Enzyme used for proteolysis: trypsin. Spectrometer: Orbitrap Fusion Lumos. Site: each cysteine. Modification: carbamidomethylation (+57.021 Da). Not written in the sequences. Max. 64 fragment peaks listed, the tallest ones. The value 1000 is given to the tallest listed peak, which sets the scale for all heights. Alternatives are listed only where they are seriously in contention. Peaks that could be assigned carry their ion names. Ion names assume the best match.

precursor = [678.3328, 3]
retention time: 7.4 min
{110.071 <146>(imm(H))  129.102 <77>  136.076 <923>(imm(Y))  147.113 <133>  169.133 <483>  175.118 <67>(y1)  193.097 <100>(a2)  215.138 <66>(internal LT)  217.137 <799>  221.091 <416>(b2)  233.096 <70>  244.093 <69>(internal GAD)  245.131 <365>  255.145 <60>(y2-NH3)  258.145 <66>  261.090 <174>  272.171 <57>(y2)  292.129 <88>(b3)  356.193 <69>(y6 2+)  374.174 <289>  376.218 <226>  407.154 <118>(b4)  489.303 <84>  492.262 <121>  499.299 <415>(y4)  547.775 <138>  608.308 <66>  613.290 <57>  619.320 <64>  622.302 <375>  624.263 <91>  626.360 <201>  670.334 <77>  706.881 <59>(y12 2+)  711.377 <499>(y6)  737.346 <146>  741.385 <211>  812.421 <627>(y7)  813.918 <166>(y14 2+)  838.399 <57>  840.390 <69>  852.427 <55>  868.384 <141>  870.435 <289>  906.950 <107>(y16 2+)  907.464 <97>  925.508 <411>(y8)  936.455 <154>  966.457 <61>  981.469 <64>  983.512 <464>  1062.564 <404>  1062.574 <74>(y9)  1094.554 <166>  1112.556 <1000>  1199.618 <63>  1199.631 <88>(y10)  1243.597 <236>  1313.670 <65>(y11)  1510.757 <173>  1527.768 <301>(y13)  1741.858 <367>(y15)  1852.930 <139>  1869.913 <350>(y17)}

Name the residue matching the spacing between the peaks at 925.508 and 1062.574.
Gap of 137.066 observed, consistent with residue mass 137.059 for histidine (H).

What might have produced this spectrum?
YGADVDVNHHLTPDVQPR, probability 0.99
Further peaks fit a co-eluting peptide: IMELEDHITQK, 2+, precursor 678.85. Ions: y1 = 147.113 | b2 = 245.131 | b3 = 374.174 | y3 = 376.218 | y4 = 489.303 | y5 = 626.360 | y6 = 741.385 | b7 = 868.384 | y7 = 870.435 | b8 = 981.469 | y8 = 983.512 | y9 = 1112.556 | y10 = 1243.597